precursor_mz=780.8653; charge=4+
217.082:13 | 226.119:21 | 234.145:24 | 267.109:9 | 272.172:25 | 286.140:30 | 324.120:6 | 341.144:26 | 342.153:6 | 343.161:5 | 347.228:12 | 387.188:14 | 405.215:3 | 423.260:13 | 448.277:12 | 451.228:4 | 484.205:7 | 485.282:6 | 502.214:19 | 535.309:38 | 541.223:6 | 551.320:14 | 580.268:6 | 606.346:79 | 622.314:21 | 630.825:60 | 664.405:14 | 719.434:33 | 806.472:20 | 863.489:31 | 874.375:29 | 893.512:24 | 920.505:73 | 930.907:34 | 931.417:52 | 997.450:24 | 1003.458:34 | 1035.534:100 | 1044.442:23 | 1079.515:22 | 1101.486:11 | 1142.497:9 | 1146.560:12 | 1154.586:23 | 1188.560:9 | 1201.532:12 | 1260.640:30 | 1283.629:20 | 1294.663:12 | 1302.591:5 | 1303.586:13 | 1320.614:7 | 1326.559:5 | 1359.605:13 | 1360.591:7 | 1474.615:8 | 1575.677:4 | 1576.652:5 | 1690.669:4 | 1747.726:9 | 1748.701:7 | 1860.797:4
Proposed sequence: unknown

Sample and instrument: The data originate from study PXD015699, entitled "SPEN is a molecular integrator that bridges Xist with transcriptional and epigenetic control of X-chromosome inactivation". The sample under study is from Mus musculus. Experimental condition: material: nuclear extract; extract: GFP-trap immunoprecipitate. Peptides were generated by digestion with trypsin. Instrument used: Q Exactive HF-X. Fragmentation used: HCD.